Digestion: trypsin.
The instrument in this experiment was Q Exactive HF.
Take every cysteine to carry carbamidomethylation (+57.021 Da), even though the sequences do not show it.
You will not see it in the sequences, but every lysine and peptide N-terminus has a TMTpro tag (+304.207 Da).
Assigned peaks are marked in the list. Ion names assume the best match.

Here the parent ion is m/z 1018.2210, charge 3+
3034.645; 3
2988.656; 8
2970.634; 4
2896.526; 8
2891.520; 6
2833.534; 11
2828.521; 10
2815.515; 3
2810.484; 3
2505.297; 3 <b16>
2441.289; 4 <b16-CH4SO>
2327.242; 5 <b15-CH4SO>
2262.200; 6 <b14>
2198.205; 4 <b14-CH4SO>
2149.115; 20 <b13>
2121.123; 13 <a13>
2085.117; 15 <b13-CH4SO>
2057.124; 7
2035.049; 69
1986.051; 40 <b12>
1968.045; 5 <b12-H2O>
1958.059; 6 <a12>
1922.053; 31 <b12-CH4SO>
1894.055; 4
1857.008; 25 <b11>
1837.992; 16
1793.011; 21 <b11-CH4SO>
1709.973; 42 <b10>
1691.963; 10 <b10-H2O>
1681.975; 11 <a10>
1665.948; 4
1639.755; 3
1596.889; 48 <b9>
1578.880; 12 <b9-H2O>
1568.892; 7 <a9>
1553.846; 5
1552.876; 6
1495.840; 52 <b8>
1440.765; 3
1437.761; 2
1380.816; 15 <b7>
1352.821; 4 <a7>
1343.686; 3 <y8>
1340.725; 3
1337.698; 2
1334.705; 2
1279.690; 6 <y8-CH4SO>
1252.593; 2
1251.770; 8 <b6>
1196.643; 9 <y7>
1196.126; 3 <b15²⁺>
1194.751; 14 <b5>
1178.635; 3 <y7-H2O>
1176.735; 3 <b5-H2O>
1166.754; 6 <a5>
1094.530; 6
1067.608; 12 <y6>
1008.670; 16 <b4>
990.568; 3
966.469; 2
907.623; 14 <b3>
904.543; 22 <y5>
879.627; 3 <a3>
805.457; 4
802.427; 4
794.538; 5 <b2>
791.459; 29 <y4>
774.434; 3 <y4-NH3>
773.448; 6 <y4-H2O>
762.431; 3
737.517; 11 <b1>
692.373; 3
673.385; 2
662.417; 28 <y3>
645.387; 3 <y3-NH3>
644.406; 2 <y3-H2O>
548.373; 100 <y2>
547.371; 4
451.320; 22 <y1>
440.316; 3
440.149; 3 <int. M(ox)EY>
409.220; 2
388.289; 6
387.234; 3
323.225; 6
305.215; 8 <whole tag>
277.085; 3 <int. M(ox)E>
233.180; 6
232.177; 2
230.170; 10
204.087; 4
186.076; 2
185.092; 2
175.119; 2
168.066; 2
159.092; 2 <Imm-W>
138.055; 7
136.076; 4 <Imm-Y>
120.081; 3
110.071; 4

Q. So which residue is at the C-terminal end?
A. Lysine, i.e. K.

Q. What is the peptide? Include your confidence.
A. KGITWGEDTLM(ox)EYLENPK [very strong]

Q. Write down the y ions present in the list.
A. y1, y2, y3, y4, y5, y6, y7 and y8.

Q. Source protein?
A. Cytochrome c, somatic (Cycs, P62898), residues 56 to 73; number of other genes with the same peptide: 1.